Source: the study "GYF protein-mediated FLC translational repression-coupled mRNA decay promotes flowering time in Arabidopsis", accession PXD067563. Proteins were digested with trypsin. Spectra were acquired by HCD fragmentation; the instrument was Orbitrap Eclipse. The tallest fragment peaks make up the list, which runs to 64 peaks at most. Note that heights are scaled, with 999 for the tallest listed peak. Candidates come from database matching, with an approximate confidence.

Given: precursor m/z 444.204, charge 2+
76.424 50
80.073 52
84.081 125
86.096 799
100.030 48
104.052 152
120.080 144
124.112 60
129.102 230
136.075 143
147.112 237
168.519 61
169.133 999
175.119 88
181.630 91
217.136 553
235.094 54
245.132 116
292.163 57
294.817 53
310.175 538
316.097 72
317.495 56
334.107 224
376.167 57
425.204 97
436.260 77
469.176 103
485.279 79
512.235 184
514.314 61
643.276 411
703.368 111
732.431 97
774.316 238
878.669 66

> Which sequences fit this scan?
LMMSDYK
Est. probability: 99%

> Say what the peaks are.
84.081 is imm. K-NH3 | 86.096 is imm. L/I | 104.052 is imm. M | 129.102 is y1-H2O | 136.075 is imm. Y | 147.112 is y1 | 217.136 is a2 | 245.132 is b2 | 292.163 is y2-H2O | 310.175 is y2 | 316.097 is int(MSD-H2O) | 334.107 is int(MSD) | 425.204 is y3 | 512.235 is y4 | 643.276 is y5 | 774.316 is y6

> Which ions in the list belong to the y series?
y1, y2, y3, y4, y5 and y6.

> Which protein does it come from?
Ubiquitin-conjugating enzyme E2 5 (UBC5, P42749), residues 15 to 21; it is shared, with other genes numbering 6.

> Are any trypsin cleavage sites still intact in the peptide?
None.

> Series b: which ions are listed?
b2.